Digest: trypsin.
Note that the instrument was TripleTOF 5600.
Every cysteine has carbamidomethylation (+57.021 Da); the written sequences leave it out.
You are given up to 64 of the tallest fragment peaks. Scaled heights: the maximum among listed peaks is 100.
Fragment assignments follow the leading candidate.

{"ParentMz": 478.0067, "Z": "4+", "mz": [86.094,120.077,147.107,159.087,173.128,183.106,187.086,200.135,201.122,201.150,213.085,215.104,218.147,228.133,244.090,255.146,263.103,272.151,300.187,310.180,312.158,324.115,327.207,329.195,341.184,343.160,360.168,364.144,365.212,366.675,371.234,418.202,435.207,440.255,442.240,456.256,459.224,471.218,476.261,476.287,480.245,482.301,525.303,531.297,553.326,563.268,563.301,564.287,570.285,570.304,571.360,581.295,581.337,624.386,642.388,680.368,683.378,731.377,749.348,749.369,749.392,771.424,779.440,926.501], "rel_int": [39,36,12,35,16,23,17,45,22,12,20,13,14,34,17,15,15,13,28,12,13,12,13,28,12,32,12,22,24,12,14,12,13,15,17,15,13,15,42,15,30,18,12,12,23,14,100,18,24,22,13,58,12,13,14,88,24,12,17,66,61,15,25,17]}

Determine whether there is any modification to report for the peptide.
Negative.

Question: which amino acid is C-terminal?
Lysine [K].

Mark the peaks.
218.15  y2 +AK
365.21  y3 +F
480.25  y4 +D
581.30  y5 +T
680.37  y6 +V
779.44  y7 +V
926.50  y8 +F
201.12  b2 +SL
300.19  b3 +V
371.23  b4 +A
642.39  b7 +SLA
771.42  b8 +E
440.26  b5-H2O
553.33  b6-H2O
173.13  a2
459.22  internal PDFV
86.09  imm L/I

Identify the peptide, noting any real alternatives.
SLVASLAEPDFVVTDFAK, confident, 99%

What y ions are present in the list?
y2, y3, y4, y5, y6, y7 and y8.

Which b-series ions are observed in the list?
b2, b3, b4, b7 and b8.